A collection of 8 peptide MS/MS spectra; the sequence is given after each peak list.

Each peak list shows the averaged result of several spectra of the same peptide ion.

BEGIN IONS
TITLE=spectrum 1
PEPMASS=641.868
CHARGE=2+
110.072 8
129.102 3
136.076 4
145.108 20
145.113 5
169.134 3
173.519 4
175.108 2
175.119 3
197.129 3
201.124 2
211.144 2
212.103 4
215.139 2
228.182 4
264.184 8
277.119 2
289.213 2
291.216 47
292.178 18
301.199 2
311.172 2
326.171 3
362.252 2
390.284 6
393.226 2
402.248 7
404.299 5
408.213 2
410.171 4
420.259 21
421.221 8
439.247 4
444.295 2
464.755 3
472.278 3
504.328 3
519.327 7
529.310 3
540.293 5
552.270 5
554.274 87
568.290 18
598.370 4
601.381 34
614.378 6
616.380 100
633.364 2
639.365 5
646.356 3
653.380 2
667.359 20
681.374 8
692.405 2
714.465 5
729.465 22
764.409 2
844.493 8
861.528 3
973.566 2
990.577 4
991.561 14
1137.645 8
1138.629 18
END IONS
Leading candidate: [iTRAQ4plex]-FFDIPVEK[iTRAQ4plex]
Assignment confidence: 99%
Modifications: an iTRAQ 4-plex tag on the N-terminus and an iTRAQ 4-plex tag on K8
Theoretical neutral mass: 1281.7213 Da
Intensity explained: 65%
Fragment annotation: y(1) at 291.216 | y(2) at 420.259 | y(3) at 519.327 | y(4) at 616.380 | y(5) at 729.465 | y(6) at 844.493 | y(7) at 991.561 | b(1) at 292.178 | b(2) at 439.247 | b(3) at 554.274 | b(4) at 667.359 | b(5) at 764.409 | y(2)-H2O at 402.248 | y(4)-H2O at 598.370 | a(1) at 264.184 | a(4) at 639.365 | int. PV-CO at 169.134 | int. PV at 197.129 | int. IP at 211.144 | int. DIP at 326.171 | whole tag at 145.108

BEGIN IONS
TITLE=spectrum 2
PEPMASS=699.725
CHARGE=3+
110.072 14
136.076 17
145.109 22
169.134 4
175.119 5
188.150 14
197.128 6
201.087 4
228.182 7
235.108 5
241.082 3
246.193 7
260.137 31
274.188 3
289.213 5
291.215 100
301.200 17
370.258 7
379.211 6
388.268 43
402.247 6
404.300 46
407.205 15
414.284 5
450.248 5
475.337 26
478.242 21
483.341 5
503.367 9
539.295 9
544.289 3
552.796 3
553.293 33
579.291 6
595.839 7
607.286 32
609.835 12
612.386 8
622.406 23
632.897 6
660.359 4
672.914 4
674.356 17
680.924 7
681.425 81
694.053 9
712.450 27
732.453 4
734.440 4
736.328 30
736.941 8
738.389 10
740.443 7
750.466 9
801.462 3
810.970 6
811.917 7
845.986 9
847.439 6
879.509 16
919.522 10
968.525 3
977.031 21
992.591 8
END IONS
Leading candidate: [iTRAQ4plex]-DFAEEPK[iTRAQ4plex]IEQFALK[iTRAQ4plex]
Assignment confidence: 99%
Modifications: an iTRAQ 4-plex tag on the N-terminus, an iTRAQ 4-plex tag on K7 and an iTRAQ 4-plex tag on K14
Theoretical neutral mass: 2096.1519 Da
Intensity explained: 71%
Fragment annotation: y(1) at 291.215 | y(2) at 404.300 | y(3) at 475.337 | y(4) at 622.406 | y(5) at 750.466 | y(6) at 879.509 | y(7) at 992.591 | y(8) 2+ at 632.897 | y(9) 2+ at 681.425 | y(12) 2+ at 845.986 | y(13) 2+ at 919.522 | b(1) at 260.137 | b(2) at 407.205 | b(3) at 478.242 | b(4) at 607.286 | b(5) at 736.328 | b(7) 2+ at 553.293 | b(8) 2+ at 609.835 | b(9) 2+ at 674.356 | b(10) 2+ at 738.389 | b(11) 2+ at 811.917 | b(12) 2+ at 847.439 | y(1)-NH3 at 274.188 | y(9)-NH3 2+ at 672.914 | y(10)-H2O 2+ at 736.941 | y(11)-H2O 2+ at 801.462 | b(7)-H2O 2+ at 544.289 | a(2) at 379.211 | a(3) at 450.248 | a(4) at 579.291 | parent-NH3 3+ at 694.053 | int. AE at 201.087 | int. PK[iTRAQ4plex] at 370.258 | int. PK[iTRAQ4plex]I at 483.341 | int. EPK[iTRAQ4plex]I at 612.386 | int. PK[iTRAQ4plex]IEQ at 740.443 | whole tag at 145.109

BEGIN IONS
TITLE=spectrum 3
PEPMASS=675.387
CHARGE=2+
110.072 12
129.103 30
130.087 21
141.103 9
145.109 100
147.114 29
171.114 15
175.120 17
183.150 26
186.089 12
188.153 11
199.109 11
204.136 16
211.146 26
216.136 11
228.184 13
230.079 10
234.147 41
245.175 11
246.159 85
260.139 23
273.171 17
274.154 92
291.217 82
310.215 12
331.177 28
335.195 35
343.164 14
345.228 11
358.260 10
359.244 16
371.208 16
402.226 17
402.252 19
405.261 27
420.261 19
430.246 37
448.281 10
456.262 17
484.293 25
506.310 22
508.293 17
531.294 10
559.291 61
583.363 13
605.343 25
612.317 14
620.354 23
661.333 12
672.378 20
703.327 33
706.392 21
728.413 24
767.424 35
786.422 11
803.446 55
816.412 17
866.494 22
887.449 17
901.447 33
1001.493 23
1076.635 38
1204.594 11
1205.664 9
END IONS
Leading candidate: [iTRAQ4plex]-EPIVFNTNK[iTRAQ4plex]
Assignment confidence: 99%
Modifications: an iTRAQ 4-plex tag on the N-terminus and an iTRAQ 4-plex tag on K9
Theoretical neutral mass: 1348.7594 Da
Intensity explained: 38%
Fragment annotation: y(1) at 291.217 | y(2) at 405.261 | y(3) at 506.310 | y(4) at 620.354 | y(5) at 767.424 | y(6) at 866.494 | y(8) at 1076.635 | b(1) at 274.154 | b(2) at 371.208 | b(3) at 484.293 | b(4) at 583.363 | a(1) at 246.159 | int. PIV at 310.215 | int. PIVFNT at 672.378 | whole tag at 145.109

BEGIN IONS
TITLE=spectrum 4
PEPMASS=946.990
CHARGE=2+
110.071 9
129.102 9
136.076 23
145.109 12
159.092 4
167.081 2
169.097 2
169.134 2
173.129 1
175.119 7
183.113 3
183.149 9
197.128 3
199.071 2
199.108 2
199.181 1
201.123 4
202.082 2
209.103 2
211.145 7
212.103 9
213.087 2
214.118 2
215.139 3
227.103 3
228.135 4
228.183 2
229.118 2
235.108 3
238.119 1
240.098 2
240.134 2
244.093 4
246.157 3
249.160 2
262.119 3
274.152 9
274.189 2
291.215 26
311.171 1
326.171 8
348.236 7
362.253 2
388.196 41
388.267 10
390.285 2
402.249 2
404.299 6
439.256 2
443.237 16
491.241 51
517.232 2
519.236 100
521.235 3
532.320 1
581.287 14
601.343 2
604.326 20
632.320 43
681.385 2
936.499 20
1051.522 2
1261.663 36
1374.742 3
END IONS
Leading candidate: [iTRAQ4plex]-ENMIPIDLLEFC[Carbamidomethyl]VR
Assignment confidence: 99%
Modifications: an iTRAQ 4-plex tag on the N-terminus and carbamidomethylation on C12
Theoretical neutral mass: 1891.9658 Da
Intensity explained: 68%
Fragment annotation: y(1) at 175.119 | y(2) at 274.189 | y(4) at 581.287 | y(7) at 936.499 | y(8) at 1051.522 | y(10) at 1261.663 | y(11) at 1374.742 | b(1) at 274.152 | b(2) at 388.196 | b(3) at 519.236 | b(4) at 632.320 | a(1) at 246.157 | a(3) at 491.241 | a(4) at 604.326 | int. IP-CO at 183.149 | int. ID-CO at 201.123 | int. IP at 211.145 | int. ID at 229.118 | int. PID at 326.171 | int. IPID at 439.256 | int. PIDLLE at 681.385 | whole tag at 145.109

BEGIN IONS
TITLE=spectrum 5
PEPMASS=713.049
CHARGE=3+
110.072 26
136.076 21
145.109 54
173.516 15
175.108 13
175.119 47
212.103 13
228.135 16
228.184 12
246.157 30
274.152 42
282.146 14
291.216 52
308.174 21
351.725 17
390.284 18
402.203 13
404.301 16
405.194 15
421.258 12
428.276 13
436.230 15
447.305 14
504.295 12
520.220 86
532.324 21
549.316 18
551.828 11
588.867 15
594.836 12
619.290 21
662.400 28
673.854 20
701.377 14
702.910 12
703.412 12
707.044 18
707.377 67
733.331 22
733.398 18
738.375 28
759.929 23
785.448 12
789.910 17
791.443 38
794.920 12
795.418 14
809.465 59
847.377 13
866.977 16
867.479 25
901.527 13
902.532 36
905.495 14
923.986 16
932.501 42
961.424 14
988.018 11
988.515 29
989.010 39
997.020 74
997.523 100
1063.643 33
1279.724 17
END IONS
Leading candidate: [iTRAQ4plex]-EMDVNNNIK[iTRAQ4plex]ELLNFR
Assignment confidence: 99%
Modifications: an iTRAQ 4-plex tag on the N-terminus and an iTRAQ 4-plex tag on K9
Theoretical neutral mass: 2136.1241 Da
Intensity explained: 55%
Fragment annotation: y(1) at 175.119 | y(3) at 436.230 | y(4) at 549.316 | y(5) at 662.400 | y(6) at 791.443 | y(7) at 1063.643 | y(7) 2+ at 532.324 | y(8) 2+ at 588.867 | y(10) 2+ at 702.910 | y(11) 2+ at 759.929 | y(12) 2+ at 809.465 | y(13) 2+ at 866.977 | y(14) 2+ at 932.501 | b(1) at 274.152 | b(2) at 405.194 | b(3) at 520.220 | b(4) at 619.290 | b(5) at 733.331 | b(6) at 847.377 | b(7) at 961.424 | b(9) 2+ at 673.854 | b(10) 2+ at 738.375 | b(11) 2+ at 794.920 | y(14)-NH3 2+ at 923.986 | a(1) at 246.157 | parent-H2O 3+ at 707.044 | parent-NH3 3+ at 707.377 | int. NI at 228.135 | whole tag at 145.109 | y(10) 2+ isotope at 703.412 | b(11) 2+ isotope at 795.418 | y(13) 2+ isotope at 867.479

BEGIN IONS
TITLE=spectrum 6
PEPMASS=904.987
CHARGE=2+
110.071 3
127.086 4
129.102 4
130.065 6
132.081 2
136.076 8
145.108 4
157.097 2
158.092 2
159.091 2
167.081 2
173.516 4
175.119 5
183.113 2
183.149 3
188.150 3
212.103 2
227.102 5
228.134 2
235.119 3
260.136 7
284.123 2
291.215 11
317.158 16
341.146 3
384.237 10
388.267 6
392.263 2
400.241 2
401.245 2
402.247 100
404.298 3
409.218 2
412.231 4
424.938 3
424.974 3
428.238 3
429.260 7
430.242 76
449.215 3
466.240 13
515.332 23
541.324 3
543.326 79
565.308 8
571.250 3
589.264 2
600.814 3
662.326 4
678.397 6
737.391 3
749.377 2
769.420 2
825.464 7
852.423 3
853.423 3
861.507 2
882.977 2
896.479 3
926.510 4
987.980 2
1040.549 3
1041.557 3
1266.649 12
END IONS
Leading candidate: [iTRAQ4plex]-DGLLPENTFIVGYAR
Assignment confidence: 99%
Modifications: an iTRAQ 4-plex tag on the N-terminus
Theoretical neutral mass: 1807.9590 Da
Intensity explained: 76%
Fragment annotation: y(1) at 175.119 | y(3) at 409.218 | y(4) at 466.240 | y(5) at 565.308 | y(6) at 678.397 | y(7) at 825.464 | y(8) at 926.510 | y(9) at 1040.549 | y(11) at 1266.649 | b(1) at 260.136 | b(2) at 317.158 | b(3) at 430.242 | b(4) at 543.326 | b(6) at 769.420 | y(1)-NH3 at 158.092 | y(4)-NH3 at 449.215 | b(3)-H2O at 412.231 | a(3) at 402.247 | a(4) at 515.332 | parent-NH3 2+ at 896.479 | int. VG-CO at 129.102 | int. VG at 157.097 | int. PE at 227.102 | int. PEN at 341.146 | int. PENTF at 589.264 | imm Y at 136.076 | whole tag at 145.108 | y(9) isotope at 1041.557

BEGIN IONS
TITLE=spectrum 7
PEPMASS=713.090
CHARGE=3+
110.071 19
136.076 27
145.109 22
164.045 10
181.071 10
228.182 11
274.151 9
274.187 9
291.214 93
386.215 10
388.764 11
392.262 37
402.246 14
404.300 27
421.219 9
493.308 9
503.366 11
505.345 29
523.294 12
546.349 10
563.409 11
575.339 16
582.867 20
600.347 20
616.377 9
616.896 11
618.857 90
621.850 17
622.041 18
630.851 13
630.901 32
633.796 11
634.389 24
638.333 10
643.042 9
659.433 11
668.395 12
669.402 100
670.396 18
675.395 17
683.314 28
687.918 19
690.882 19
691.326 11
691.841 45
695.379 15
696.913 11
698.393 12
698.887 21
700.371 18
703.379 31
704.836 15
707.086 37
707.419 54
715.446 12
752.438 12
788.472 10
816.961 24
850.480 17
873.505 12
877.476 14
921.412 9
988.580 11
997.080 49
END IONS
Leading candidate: [iTRAQ4plex]-EK[iTRAQ4plex]LESLK[iTRAQ4plex]NEEITK[iTRAQ4plex]
Assignment confidence: 99%
Modifications: an iTRAQ 4-plex tag on the N-terminus, an iTRAQ 4-plex tag on K2, an iTRAQ 4-plex tag on K7 and an iTRAQ 4-plex tag on K13
Theoretical neutral mass: 2136.2489 Da
Intensity explained: 39%
Fragment annotation: y(1) at 291.214 | y(2) at 392.262 | y(3) at 505.345 | y(4) at 634.389 | y(6) at 877.476 | y(7) 2+ at 575.339 | y(9) 2+ at 675.395 | y(12) 3+ at 622.041 | b(1) at 274.151 | b(2) at 546.349 | b(3) at 659.433 | b(4) at 788.472 | b(6) at 988.580 | b(7) 2+ at 630.901 | b(8) 2+ at 687.918 | b(9) 2+ at 752.438 | b(10) 2+ at 816.961 | b(11) 2+ at 873.505 | y(1)-NH3 at 274.187 | y(4)-H2O at 616.377 | parent-H2O 3+ at 707.086 | parent-NH3 3+ at 707.419 | whole tag at 145.109

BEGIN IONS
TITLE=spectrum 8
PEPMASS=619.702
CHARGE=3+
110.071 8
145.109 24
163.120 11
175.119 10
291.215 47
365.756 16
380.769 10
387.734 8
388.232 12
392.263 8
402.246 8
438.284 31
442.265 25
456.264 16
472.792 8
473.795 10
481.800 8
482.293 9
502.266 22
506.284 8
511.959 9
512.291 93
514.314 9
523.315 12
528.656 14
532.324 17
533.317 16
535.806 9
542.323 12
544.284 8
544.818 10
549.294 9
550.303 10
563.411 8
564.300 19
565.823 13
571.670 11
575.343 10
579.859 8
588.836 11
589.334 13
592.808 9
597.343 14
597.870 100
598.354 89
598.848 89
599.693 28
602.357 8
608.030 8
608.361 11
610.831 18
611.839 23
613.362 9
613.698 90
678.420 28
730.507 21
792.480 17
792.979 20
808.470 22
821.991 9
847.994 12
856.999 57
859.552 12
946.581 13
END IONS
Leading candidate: [iTRAQ4plex]-EVEK[iTRAQ4plex]HSEGLLK[iTRAQ4plex]R
Assignment confidence: 99%
Modifications: an iTRAQ 4-plex tag on the N-terminus, an iTRAQ 4-plex tag on K4 and an iTRAQ 4-plex tag on K11
Theoretical neutral mass: 1856.0845 Da
Intensity explained: 29%
Fragment annotation: y(1) at 175.119 | y(5) at 730.507 | y(5) 2+ at 365.756 | y(6) at 859.552 | y(7) at 946.581 | y(7) 2+ at 473.795 | y(8) 2+ at 542.323 | y(9) 2+ at 678.420 | y(11) 2+ at 792.480 | y(11) 3+ at 528.656 | b(3) at 502.266 | b(4) 2+ at 387.734 | b(5) 2+ at 456.264 | b(7) 2+ at 564.300 | b(8) 2+ at 592.808 | y(8)-H2O 2+ at 533.317 | parent-H2O 3+ at 613.698 | imm H at 110.071 | whole tag at 145.109 | y(11) 2+ isotope at 792.979

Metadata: Species sampled: Plasmodium falciparum. Fragmentation mode: HCD.